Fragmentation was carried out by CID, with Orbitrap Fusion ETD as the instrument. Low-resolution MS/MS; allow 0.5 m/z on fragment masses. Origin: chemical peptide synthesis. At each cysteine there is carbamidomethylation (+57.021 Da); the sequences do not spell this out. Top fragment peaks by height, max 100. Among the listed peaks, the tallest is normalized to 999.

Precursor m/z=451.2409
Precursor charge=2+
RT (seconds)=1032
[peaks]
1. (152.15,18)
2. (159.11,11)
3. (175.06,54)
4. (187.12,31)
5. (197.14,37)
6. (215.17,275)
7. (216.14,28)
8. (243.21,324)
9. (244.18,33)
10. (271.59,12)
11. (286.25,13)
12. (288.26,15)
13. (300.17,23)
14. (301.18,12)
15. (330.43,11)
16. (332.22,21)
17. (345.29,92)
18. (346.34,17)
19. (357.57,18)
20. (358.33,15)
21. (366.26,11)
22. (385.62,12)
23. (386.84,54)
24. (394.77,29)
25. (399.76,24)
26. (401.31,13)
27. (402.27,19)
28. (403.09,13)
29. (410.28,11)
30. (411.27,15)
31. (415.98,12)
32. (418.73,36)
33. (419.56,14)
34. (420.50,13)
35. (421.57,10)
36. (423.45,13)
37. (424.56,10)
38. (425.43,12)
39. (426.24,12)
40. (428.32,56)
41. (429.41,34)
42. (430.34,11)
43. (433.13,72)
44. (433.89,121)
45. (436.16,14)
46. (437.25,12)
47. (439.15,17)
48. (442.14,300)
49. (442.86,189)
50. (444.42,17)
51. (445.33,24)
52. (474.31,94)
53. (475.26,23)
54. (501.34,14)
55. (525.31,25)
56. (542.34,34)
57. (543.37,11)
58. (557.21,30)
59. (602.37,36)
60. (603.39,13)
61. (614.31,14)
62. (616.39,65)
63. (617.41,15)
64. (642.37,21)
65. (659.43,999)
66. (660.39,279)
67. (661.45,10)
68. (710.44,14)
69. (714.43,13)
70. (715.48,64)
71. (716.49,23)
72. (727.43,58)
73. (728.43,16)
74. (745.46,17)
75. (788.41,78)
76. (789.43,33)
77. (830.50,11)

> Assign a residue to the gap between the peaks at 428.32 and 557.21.
The observed gap, 128.89, agrees with the residue mass of glutamate (E), 129.04.

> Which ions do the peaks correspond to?
y1 +R (175.06), y3 +GL (345.29), y4 +E (474.31), y5 +Q (602.37), y6 +G (659.43), y7 +E (788.41), y7 2+ (394.77), b2 +LE (243.21), b3 +G (300.17), b4 +Q (428.32), b5 +E (557.21), b7 +GL (727.43), y6-NH3 (642.37), a2 (215.17), precursor-H2O 2+ (442.14), y4 13C (475.26), y5 13C (603.39), y6 13C (660.39), b7 13C (728.43), y7 13C (789.43)

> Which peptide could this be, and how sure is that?
LEGQEGLR
Assignment confidence: 99%
Runners-up: none

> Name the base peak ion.
m/z 659.43 is identified as y6, representing the last 6 residues (GQEGLR), charge 1+.

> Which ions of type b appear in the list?
b2, b3, b4, b5 and b7.